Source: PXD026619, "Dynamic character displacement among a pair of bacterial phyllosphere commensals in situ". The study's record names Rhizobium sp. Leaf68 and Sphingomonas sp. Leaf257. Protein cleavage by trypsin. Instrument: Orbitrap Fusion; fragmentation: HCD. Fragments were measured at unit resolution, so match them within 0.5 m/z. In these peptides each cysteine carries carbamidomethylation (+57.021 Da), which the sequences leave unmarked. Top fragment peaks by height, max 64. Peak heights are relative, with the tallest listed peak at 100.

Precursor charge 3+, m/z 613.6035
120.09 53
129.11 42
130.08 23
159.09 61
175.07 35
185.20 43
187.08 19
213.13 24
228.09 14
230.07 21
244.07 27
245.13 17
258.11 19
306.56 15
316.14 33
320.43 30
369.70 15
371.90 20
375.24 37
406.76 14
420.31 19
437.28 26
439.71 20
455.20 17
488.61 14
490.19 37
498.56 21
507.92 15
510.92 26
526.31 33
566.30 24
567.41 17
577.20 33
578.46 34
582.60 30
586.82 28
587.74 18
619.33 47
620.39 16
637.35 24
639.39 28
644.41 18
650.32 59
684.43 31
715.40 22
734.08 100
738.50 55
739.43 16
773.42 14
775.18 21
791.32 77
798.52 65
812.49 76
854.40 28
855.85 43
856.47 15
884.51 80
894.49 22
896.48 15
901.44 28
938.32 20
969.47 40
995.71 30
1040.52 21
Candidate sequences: {"AGDEVRSWFGDEDAER": "near certain, 99%"}
Modified residues: none; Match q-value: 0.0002; Protein: DUF2171 domain-containing protein (N4G62_07690, A0ABU5LPN5); Residues the ladder does not order: R6-S7, G10-D11, A14-E15
Annotated peaks:
m/z 120.09: imm(F)
m/z 129.11: b2
m/z 159.09: imm(W)
m/z 175.07: y1
m/z 244.07: b3
m/z 375.24: y3
m/z 490.19: y4
m/z 619.33: y5
m/z 620.39: y5 iso1
m/z 684.43: y11++
m/z 715.40: b7
m/z 734.08: y12++
m/z 791.32: y7
m/z 798.52: y13++
m/z 855.85: y14++
m/z 884.51: y15++
m/z 901.44: b8
m/z 938.32: y8